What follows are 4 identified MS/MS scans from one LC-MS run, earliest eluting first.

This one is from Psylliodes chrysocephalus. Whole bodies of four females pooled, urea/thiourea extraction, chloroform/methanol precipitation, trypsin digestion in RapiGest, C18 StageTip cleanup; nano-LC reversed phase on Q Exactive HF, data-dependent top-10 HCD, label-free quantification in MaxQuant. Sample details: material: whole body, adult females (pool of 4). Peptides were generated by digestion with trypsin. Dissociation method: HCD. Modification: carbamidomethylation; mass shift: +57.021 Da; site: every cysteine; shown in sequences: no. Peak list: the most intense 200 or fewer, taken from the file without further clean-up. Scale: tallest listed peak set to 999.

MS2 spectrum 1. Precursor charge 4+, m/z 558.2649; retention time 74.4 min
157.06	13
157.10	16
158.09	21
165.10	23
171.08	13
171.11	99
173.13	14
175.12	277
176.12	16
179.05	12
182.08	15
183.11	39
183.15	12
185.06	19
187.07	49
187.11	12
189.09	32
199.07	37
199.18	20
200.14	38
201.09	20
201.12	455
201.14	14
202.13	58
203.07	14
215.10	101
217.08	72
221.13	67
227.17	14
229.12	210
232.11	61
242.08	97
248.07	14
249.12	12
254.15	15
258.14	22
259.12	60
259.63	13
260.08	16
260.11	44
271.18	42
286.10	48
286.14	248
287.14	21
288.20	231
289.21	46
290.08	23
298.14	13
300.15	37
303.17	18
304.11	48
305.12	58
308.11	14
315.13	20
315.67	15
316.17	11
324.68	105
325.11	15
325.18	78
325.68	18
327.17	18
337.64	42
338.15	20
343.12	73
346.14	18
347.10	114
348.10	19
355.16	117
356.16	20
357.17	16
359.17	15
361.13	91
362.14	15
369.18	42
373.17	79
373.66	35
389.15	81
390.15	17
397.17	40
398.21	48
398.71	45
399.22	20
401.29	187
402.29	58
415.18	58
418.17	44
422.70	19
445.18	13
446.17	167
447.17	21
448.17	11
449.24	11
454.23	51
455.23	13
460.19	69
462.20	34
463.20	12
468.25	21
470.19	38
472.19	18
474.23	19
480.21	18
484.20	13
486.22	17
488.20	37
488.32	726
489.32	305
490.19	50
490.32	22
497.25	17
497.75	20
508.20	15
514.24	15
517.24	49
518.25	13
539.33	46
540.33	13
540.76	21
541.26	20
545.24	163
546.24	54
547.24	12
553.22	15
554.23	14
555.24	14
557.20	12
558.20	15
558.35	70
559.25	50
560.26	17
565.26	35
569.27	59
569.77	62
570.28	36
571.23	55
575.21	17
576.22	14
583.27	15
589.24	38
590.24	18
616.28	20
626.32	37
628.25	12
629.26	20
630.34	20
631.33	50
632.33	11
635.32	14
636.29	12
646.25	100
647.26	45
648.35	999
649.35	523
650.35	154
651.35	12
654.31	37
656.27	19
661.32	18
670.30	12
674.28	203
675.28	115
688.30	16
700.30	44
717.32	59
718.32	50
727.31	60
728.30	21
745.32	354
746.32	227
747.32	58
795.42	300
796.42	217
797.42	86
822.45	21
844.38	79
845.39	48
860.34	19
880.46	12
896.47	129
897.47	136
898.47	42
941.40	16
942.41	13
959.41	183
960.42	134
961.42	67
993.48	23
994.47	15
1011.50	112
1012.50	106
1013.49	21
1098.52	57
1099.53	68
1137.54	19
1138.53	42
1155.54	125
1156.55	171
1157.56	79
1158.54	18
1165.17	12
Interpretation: VGECVEAVDLGSDTFCSLIR via the M+3 peak (very high, 99%)
Bond coverage: 17 of 19
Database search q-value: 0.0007
Protein's organism: Psylliodes chrysocephalus
Residues whose order the peaks leave open: V1-G2, V8-D9
Identified fragments: b2 157.10, y1-NH3 158.09, int(AV) 171.11, int(SL-CO) 173.13, y1 175.12, y1 iso1 176.12, int(SL-H2O) 183.11, int(SD-H2O) 185.06, int(GE) 187.07, int(VD-CO) 187.11, int(DT-CO) 189.09, int(DT-H2O) 199.07, int(LI-CO) 199.18, int(EA) 201.09, int(SL) 201.12, int(SL) iso1 202.13, int(SD) 203.07, int(VD) 215.10, int(DT) 217.08, int(TF-CO) 221.13, int(LI) 227.17, int(VE) 229.12, int(CV-CO) 232.11, int(CS) 248.07, int(TF) 249.12, a3 258.14, int(CV) 260.11, y2-NH3 271.18, int(SDT-H2O) 286.10, b3 286.14, b3 iso1 287.14, y2 288.20, y2 iso1 289.21, int(EC) 290.08, int(VEA) 300.15, int(SDT) 304.11, int(FC) 308.11, y5-H2O++ 315.67, y5-H2O++ iso1 316.17, y5++ 324.68, y5++ iso1 325.18, int(GEC) 347.10, int(GEC) iso1 348.10, int(GSDT) 361.13, int(GSDT) iso1 362.14, int(DLGS) 373.17, int(ECV) 389.15, int(ECV) iso1 390.15, y6++ 398.21, y6++ iso1 398.71, int(VEAV) 399.22, y3 401.29, y3 iso1 402.29, int(EAVD) 415.18, a4 418.17, b4 446.17, b4 iso1 447.17, int(CVEA) 460.19, y4 488.32, y4 iso1 489.32, y4 iso2 490.32, y8-H2O++ 497.25, y8-H2O++ iso1 497.75, a5 517.24, a5 iso1 518.25, y9-H2O++ 540.76, y9-H2O++ iso1 541.26, b5 545.24, b5 iso1 546.24, b5 iso2 547.24, y10-H2O++ 569.27, y10-H2O++ iso1 569.77, y10-H2O++ iso2 570.28, y5-H2O 630.34, y5-NH3 631.33, y5-NH3 iso1 632.33, y5 648.35, y5 iso1 649.35, b6-H2O 656.27, b6 674.28, b6 iso1 675.28, a7 717.32, a7 iso1 718.32, b7-H2O 727.31, b7 745.32, b7 iso1 746.32, y6 795.42, y6 iso1 796.42, y6 iso2 797.42, y7 896.47, b9-H2O 941.40, b9-H2O iso1 942.41, b9 959.41, b9 iso1 960.42, b9 iso2 961.42, y8-H2O 993.48, y8 1011.50, y8 iso1 1012.50, y9 1098.52, y9 iso1 1099.53, y10-H2O 1137.54, y10-NH3 1138.53, y10 1155.54, y10 iso1 1156.55, y10 iso2 1157.56

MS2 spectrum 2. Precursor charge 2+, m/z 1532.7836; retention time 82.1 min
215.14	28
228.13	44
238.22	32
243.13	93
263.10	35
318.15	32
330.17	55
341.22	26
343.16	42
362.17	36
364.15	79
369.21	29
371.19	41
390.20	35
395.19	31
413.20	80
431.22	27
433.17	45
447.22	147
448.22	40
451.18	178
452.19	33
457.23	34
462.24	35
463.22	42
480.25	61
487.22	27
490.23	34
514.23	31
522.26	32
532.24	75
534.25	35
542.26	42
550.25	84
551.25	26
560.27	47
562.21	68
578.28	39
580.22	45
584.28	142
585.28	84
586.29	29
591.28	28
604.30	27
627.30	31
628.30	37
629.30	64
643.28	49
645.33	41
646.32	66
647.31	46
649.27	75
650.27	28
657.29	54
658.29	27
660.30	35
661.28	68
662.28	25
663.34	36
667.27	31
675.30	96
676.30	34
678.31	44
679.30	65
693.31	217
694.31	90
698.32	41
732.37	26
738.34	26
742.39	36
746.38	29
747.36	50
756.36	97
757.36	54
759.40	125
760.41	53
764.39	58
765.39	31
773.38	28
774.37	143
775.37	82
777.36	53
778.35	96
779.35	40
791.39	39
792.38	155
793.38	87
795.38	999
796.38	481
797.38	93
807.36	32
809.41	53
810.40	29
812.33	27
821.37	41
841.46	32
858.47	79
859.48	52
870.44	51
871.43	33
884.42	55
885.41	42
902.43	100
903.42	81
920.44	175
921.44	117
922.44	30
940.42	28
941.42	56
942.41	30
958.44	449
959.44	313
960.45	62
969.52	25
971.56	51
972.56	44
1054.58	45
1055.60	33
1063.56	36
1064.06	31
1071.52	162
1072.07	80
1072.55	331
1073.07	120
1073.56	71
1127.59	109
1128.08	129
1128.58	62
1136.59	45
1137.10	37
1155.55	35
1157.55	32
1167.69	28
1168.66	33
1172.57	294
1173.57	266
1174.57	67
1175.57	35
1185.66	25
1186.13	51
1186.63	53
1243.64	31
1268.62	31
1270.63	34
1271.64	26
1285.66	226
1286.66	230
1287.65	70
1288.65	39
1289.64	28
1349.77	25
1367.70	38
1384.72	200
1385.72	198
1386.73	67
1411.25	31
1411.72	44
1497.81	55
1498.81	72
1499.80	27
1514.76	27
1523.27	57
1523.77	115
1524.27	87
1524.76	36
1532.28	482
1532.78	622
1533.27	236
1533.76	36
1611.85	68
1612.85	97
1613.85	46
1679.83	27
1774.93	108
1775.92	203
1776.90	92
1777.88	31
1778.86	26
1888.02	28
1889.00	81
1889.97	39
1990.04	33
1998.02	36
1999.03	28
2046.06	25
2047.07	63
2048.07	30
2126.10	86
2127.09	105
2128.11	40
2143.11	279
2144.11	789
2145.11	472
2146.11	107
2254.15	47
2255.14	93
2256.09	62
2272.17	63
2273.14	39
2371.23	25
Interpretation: LESTFDVQPGTIYN(+0.98)IVLTLYPNHGQDK via the M+1 peak (high, 90%)
Bond coverage: 23 of 26
Protein's organism: Psylliodes chrysocephalus
Residues whose order the peaks leave open: L1-E2, Q25-K27
Identified fragments: a2 215.14, int(VQ) 228.13, b2 243.13, int(FD) 263.10, b3 330.17, int(DVQ) 343.16, int(FDV) 362.17, int(TFD) 364.15, int(PGTI) 369.21, y3 390.20, b4-H2O 413.20, b4 431.22, y4 447.22, y4 iso1 448.22, int(STFD) 451.18, int(STFD) iso1 452.19, int(TFDV) 463.22, int(PNHGQ) 534.25, b5-H2O 560.27, b5 578.28, y5 584.28, y5 iso1 585.28, y5 iso2 586.29, int(PNHGQD) 649.27, b6-H2O 675.30, b6-H2O iso1 676.30, b6 693.31, b6 iso1 694.31, y6 698.32, a7 764.39, a7 iso1 765.39, b7-H2O 774.37, b7-H2O iso1 775.37, y7-H2O 777.36, y7-NH3 778.35, y7-NH3 iso1 779.35, b7 792.38, b7 iso1 793.38, y7 795.38, y7 iso1 796.38, y7 iso2 797.38, b8-H2O 902.43, b8-H2O iso1 903.42, b8 920.44, b8 iso1 921.44, b8 iso2 922.44, y8-H2O 940.42, y8-NH3 941.42, y8 958.44, y8 iso1 959.44, y8 iso2 960.45, y19-H2O++ 1063.56, y19-H2O++ iso1 1064.06, y9 1071.52, y19++ 1072.55, y20-H2O++ 1127.59, y20-H2O++ iso1 1128.08, y20++ 1136.59, y20++ iso1 1137.10, y10-NH3 1155.55, b11-H2O 1157.55, y10 1172.57, y10 iso1 1173.57, y10 iso2 1174.57, y10 iso3 1175.57, y21++ 1186.13, y21++ iso1 1186.63, y22++ 1243.64, y11-NH3 1268.62, b12-H2O 1270.63, b12-H2O iso1 1271.64, y11 1285.66, y11 iso1 1286.66, y11 iso2 1287.65, y11 iso3 1288.65, y24++ 1367.70, y12 1384.72, y12 iso1 1385.72, y12 iso2 1386.73, y13 1497.81, y13 iso1 1498.81, y13 iso2 1499.80, precursor-H2O++ 1523.27, precursor-H2O++ iso1 1523.77, precursor-H2O++ iso2 1524.27, precursor-H2O++ iso3 1524.76, precursor++ 1532.28, precursor++ iso1 1532.78, precursor++ iso2 1533.27, y14 1612.85, y14 iso1 1613.85, b15 1679.83, y15 1775.92, y16 1889.00, y17 1990.04, y18 2047.07, y18 iso1 2048.07, y19-H2O 2126.10, y19-H2O iso1 2127.09, y19 2144.11, y19 iso1 2145.11, y19 iso2 2146.11, y20-H2O 2254.15, y20-NH3 2255.14, y20 2272.17, y21 2371.23

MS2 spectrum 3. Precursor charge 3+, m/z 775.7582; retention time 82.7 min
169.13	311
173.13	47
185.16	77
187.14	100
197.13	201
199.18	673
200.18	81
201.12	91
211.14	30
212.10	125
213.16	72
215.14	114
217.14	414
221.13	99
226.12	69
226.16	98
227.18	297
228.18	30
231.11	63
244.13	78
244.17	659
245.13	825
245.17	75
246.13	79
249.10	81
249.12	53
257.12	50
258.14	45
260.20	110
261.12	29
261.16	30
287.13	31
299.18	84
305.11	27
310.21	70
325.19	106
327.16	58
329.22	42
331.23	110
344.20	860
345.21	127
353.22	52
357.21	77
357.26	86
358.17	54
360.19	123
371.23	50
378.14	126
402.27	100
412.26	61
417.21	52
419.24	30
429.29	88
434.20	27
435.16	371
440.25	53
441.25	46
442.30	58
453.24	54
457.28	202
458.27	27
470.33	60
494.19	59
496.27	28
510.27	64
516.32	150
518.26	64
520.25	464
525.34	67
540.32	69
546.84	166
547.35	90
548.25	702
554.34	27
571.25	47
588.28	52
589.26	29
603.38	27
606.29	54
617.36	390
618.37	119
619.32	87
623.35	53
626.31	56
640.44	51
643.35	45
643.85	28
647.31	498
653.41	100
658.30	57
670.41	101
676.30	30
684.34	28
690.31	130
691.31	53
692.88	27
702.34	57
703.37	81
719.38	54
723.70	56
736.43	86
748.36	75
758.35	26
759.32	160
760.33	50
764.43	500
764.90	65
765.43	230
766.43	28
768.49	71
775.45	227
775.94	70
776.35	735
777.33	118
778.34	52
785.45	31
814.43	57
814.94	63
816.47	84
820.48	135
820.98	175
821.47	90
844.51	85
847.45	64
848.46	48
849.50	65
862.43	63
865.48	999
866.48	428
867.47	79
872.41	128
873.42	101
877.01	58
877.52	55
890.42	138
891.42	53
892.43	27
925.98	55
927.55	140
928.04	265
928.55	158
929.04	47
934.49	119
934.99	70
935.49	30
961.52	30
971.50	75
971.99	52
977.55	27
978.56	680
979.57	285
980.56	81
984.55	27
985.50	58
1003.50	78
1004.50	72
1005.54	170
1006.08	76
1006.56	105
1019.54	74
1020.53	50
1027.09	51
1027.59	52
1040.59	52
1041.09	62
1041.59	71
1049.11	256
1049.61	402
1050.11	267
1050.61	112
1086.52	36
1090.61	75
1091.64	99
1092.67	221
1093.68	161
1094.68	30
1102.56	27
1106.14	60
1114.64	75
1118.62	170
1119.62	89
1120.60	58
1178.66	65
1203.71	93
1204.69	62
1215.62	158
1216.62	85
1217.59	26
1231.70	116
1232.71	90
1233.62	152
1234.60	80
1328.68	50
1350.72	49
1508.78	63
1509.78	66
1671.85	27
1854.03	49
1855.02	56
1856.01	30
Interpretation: IMVLPVYGTGDSIITFTNAALK via the M+1 peak (very high, 99%)
Bond coverage: 16 of 21
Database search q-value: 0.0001
Protein's organism: Psylliodes chrysocephalus
Residues whose order the peaks leave open: I1-M2, G8-T9, G10-S12, L21-K22
Identified fragments: a2 217.14, b2 245.13, b2 iso1 246.13, int(NAA) 257.12, y2 260.20, int(TNA) 287.13, int(VLP) 310.21, y3 331.23, b3 344.20, int(PVY) 360.19, y4 402.27, a4 429.29, int(FTNA) 434.20, int(MVLP) 441.25, b4 457.28, y5 516.32, b5 554.34, y6 617.36, y6 iso1 618.37, b6 653.41, y7 764.43, b7 816.47, y8 865.48, y8 iso1 866.48, y18-NH3++ 925.98, y18++ 934.49, y9 978.56, y9 iso1 979.57, y10 1091.64, b12-H2O 1215.62, b12-H2O iso1 1216.62, b12 1233.62, y13 1350.72, y16 1671.85

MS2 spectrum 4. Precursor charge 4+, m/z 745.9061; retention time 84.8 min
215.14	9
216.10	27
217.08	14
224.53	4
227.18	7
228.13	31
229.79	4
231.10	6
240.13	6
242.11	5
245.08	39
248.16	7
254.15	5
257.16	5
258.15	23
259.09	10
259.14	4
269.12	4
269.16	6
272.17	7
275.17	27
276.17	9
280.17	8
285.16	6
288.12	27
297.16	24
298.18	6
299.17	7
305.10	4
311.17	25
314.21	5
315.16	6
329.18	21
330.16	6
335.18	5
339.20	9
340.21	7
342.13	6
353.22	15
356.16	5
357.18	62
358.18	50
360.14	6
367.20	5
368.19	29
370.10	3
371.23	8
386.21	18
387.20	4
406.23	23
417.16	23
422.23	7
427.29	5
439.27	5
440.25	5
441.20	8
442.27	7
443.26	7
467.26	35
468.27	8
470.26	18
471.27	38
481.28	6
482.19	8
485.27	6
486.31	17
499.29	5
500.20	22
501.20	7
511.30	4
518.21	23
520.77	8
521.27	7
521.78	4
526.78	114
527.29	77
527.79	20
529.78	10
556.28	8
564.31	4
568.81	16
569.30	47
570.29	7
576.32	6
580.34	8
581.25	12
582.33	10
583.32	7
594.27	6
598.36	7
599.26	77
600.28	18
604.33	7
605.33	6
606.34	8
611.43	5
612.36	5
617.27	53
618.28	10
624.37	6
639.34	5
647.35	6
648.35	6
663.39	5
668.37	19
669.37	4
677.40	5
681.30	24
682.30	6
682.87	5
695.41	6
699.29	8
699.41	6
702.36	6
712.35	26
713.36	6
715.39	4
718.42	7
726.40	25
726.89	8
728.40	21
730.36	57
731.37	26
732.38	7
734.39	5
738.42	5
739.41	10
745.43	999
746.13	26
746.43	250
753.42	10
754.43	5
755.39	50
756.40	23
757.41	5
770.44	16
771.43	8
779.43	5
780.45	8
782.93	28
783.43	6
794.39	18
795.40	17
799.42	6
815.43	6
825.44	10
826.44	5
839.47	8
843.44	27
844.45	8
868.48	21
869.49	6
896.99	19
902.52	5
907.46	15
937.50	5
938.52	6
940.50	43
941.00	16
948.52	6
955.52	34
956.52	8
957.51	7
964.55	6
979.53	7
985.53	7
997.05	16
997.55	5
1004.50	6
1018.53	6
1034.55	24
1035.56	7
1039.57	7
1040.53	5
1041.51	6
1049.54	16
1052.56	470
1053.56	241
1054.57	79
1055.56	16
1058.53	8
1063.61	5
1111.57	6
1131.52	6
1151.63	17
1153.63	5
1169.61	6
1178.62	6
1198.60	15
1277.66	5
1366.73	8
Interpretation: SAEETVIINTASILGINTVPSLSVYSATK via the M+2 peak (very high, 98%)
Bond coverage: 17 of 28
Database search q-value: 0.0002
Protein's organism: Psylliodes chrysocephalus
Residues whose order the peaks leave open: S1-E3, N9-T10, A11-I16, N17-T18, S26-A27, T28-K29
Identified fragments: int(NT) 216.10, int(II) 227.18, int(IN) 228.13, int(ET) 231.10, y2 248.16, int(EE) 259.09, int(TVP-H2O) 280.17, int(GIN) 285.16, b3 288.12, int(NTV-H2O) 297.16, int(TVP) 298.18, int(INT-H2O) 311.17, int(TVI) 314.21, int(NTV) 315.16, int(INT) 329.18, int(ETV) 330.16, int(EET-H2O) 342.13, int(EET) 360.14, int(SILG) 371.23, int(GINT) 386.21, y4 406.23, b4 417.16, int(TVII) 427.29, int(IINT) 442.27, b5-H2O 500.20, b5-H2O iso1 501.20, b5 518.21, y10++ 526.78, y10++ iso1 527.29, y10++ iso2 527.79, y5 569.30, y11++ 576.32, b6-H2O 599.26, b6 617.27, b6 iso1 618.28, y6 668.37, y6 iso1 669.37, a7 702.36, b7-H2O 712.35, b7-H2O iso1 713.36, b7 730.36, b7 iso1 731.37, y7 755.39, b8 843.44, b8 iso1 844.45, y8 868.48, y8 iso1 869.49, y9-H2O 937.50, y9 955.52, y9 iso1 956.52, y10-H2O 1034.55, y10-H2O iso1 1035.56, b10-H2O 1040.53, b10-NH3 1041.51, y10 1052.56, y10 iso1 1053.56, y10 iso2 1054.57, b10 1058.53, b11-H2O 1111.57, y11 1151.63, b12-H2O 1198.60, y13 1366.73